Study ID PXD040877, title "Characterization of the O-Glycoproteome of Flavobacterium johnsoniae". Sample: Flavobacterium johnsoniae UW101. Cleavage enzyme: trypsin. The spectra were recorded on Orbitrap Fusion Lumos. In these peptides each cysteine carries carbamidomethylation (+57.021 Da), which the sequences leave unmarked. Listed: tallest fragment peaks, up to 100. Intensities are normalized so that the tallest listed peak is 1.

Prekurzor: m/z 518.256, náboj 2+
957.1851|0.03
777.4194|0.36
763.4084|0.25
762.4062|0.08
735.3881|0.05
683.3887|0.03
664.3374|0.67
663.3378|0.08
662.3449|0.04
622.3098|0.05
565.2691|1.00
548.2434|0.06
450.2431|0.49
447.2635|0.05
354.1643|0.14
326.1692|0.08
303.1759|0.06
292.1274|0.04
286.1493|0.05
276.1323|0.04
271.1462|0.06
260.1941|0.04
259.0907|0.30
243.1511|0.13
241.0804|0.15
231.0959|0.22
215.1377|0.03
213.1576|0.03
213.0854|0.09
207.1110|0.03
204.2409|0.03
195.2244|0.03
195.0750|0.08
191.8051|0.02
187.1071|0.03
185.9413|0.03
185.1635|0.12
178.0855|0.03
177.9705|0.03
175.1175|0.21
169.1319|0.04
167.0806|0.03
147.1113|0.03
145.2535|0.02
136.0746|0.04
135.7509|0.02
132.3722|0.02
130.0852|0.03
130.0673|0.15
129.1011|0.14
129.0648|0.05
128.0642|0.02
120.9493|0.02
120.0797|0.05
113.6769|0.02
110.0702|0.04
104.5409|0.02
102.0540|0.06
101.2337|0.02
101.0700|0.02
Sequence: EELVDFQR (99%)
Modifications: none | Monoisotopic mass: 1034.5033 Da | Matched intensity: 66% | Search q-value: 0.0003 | Source protein: O-methyltransferase, family 3 (Fjoh_1776, A5FJ13) | Species: Flavobacterium johnsoniae | Observed mass: 1034.497 Da
Peak annotations:
ion	m/z
immonium Q	101.0700
a1	102.0540
immonium F	120.0797
y1	175.1175
internal LV-CO	185.1635
internal LV	213.1576
a2	231.0959
b2-H2O	241.0804
b2	259.0907
internal FQ	276.1323
y2-NH3	286.1493
y2	303.1759
b3-H2O	354.1643
y3	450.2431
y4-NH3	548.2434
y4	565.2691
y5	664.3374
y6	777.4194